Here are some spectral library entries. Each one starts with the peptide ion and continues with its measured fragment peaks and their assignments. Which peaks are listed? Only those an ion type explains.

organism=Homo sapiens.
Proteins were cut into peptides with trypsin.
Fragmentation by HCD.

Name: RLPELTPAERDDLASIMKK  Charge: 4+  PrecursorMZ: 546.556
129.102 : 0.51 <y1-H2O>
130.086 : 0.08 <y1-NH3>
147.113 : 0.15 <y1>
173.129 : 0.06 <int. SI-CO>
175.119 : 0.03 <b3-H2O++>
199.108 : 0.03 <int. TP>
201.123 : 0.04 <int. SI>
215.139 : 0.03 <int. LT>
227.103 : 0.03 <int. PE>
257.197 : 0.04 <y2-H2O>
260.143 : 0.17 <int. MK>
270.193 : 0.17 <b2>
275.208 : 0.20 <y2>
303.686 : 0.03 <y5++>
355.713 : 0.10 <b6++>
406.248 : 0.16 <y3>
468.293 : 0.12 <a4>
491.929 : 0.12 <y13+++>
496.288 : 1.00 <b4>
519.332 : 0.05 <y4>
581.377 : 0.19 <a5>
606.365 : 0.15 <y5>
609.372 : 0.71 <b5>
653.346 : 0.04 <y11++>
677.402 : 0.06 <y6>
682.425 : 0.09 <a6>
684.295 : 0.12 <int. PAERDD>
688.352 : 0.03 <b12-H2O++>
688.864 : 0.13 <y12++>
692.409 : 0.06 <b6-H2O>
697.357 : 0.26 <b12++>
710.420 : 0.14 <b6>
728.385 : 0.05 <y13-H2O++>
728.884 : 0.05 <y13-NH3++>
737.391 : 0.54 <y13++>
753.899 : 0.07 <b13++>
787.914 : 0.05 <y14++>
823.931 : 0.04 <b15-H2O++>
ID confidence: very high, 99%

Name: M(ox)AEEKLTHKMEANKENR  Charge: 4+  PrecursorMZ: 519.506
155.081 : 0.17 <b2-CH4SO>
175.119 : 0.45 <y1>
191.085 : 0.46 <a2>
219.079 : 0.23 <b2>
265.140 : 0.15 <y4-NH3++>
273.653 : 0.17 <y4++>
289.162 : 0.76 <y2>
366.193 : 0.25 <y6++>
400.194 : 0.12 <y3-H2O>
418.203 : 1.00 <y3>
496.233 : 0.29 <y8++>
503.505 : 0.33 <p-CH4SO++++>
503.756 : 0.58 <p-CH4SO++++ isotope>
504.006 : 0.34 <p-CH4SO++++ 2nd isotope>
546.298 : 0.42 <y4>
551.767 : 0.14 <y9-NH3++>
560.281 : 0.55 <y9++>
628.811 : 0.40 <y10++>
643.325 : 0.27 <y16+++>
660.341 : 0.33 <y5>
679.332 : 0.33 <y11++>
731.380 : 0.28 <y6>
735.877 : 0.19 <y12++>
799.925 : 0.19 <y13++>
860.421 : 0.36 <y7>
991.461 : 0.47 <y8>
1119.561 : 0.13 <y9>
ID confidence: very high, 99%